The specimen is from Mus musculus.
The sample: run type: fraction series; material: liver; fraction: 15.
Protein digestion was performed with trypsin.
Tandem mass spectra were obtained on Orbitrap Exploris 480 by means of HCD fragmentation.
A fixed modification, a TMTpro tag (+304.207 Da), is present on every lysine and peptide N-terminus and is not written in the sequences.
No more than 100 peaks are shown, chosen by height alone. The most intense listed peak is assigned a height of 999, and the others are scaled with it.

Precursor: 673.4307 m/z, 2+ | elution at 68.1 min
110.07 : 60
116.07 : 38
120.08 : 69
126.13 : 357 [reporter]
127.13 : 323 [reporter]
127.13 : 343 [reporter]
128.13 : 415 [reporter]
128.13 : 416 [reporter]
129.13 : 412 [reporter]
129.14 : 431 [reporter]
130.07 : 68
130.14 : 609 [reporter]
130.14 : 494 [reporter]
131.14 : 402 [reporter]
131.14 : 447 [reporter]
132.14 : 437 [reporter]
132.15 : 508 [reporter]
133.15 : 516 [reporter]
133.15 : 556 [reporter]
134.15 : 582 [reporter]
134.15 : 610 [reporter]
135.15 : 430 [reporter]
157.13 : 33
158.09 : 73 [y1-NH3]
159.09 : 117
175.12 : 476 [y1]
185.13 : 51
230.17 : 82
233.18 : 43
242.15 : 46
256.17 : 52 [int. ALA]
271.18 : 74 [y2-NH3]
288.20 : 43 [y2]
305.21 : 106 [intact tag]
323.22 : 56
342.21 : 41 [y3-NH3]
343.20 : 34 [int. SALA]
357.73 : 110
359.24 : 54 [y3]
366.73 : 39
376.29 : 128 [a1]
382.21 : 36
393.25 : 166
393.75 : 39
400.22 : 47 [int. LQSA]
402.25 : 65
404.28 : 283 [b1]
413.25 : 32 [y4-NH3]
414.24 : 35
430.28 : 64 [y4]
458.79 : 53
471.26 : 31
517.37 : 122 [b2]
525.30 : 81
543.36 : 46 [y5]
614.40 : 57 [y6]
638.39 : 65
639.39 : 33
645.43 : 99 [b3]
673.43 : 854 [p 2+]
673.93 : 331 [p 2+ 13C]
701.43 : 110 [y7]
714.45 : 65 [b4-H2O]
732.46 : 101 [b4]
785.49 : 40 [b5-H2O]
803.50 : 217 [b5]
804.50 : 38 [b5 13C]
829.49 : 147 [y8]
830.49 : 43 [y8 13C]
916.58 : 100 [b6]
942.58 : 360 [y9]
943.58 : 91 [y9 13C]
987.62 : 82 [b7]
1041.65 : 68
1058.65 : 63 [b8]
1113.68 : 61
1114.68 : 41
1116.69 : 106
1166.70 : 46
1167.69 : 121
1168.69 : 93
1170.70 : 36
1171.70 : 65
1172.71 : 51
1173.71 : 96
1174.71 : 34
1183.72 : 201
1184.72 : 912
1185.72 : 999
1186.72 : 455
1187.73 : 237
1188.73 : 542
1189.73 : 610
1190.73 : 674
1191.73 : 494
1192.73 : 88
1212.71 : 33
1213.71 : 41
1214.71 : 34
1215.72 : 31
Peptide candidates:
- VLQSALAAIR	99%
PTMs: only the fixed ones | Chemical formula: C54[13C]7H109N15[15N]2O16 | Error: +4.1 ppm | Backbone bonds with an ion: 9 of 9 | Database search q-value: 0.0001 | From protein: Interleukin enhancer-binding factor 2 (Ilf2, Q9CXY6) | Position in protein: 197-206 | Measured neutral mass: 1344.847 Da